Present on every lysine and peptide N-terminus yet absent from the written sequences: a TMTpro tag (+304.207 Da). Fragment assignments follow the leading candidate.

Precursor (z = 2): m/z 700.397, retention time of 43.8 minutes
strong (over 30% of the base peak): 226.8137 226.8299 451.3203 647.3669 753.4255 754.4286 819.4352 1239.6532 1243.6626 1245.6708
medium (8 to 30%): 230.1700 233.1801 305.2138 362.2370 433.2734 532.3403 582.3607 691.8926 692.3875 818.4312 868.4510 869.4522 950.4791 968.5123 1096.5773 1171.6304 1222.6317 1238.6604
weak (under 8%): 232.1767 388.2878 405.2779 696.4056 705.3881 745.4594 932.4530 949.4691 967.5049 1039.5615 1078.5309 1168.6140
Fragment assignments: 451.3203 y1 +K | 582.3607 y2 +M | 696.4056 y3 +N | 753.4255 y4 +G | 868.4510 y5 +D | 362.2370 b1 +G | 433.2734 b2 +A | 532.3403 b3 +V | 647.3669 b4 +D | 818.4312 b6 +GN | 949.4691 b7 +M | 932.4530 b7-NH3 | 405.2779 a2 | 305.2138 cleaved tag
First choice: GAVDGNMK, probability 99%
Modified residues: only the fixed ones | Monoisotopic mass: 1398.7786 Da | Explained intensity: 31% | Cleavages seen: 7 of 7 | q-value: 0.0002 | From protein: Outer membrane receptor for transport of vitamin B12, E colicins, and bacteriophage BF23 (btuB, Q6MHH3) | Protein's organism: Bdellovibrio bacteriovorus

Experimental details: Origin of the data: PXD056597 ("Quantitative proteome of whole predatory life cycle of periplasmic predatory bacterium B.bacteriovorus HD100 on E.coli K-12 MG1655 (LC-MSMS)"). Material from Bdellovibrio bacteriovorus HD100 was analysed. Experimental condition: strain: HD100 and K-12 MG1655; material: cell pellet; genotype: wild type; medium: Ca/HEPES buffer. The digestion used trypsin. MS instrument: Orbitrap Fusion Lumos.